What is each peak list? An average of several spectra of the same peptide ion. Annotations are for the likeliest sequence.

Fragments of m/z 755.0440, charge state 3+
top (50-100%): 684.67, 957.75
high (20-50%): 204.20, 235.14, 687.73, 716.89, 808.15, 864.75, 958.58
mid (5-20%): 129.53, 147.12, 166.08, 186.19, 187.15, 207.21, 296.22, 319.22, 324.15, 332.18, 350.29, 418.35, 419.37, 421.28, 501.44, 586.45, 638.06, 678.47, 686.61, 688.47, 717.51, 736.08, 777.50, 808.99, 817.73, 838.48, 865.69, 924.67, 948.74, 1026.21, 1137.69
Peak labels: {"147.12": "y1", "204.20": "y2", "319.22": "y3", "418.35": "y4", "678.47": "y6", "777.50": "y7", "808.15": "y15^2", "864.75": "y16^2", "957.75": "y17^2", "1026.21": "y18^2", "684.67": "y18^3", "716.89": "y19^3", "350.29": "b3", "686.61": "b12^2", "687.73": "b18^3", "186.19": "y2-H2O", "187.15": "y2-NH3", "948.74": "y17-H2O^2", "332.18": "b3-H2O"}
Sequence: DPHWLPRPLTSADVMEVDGK
P(correct): 0.99
Calculated monoisotopic mass: 2262.1103 Da
Matched intensity: 65%
Residues the ladder does not order: P6-A12, M15-E16

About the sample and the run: Sampled organism(s): Zea mays. Method used for fragmentation: HCD. Fragment m/z values are accurate only to about 0.5.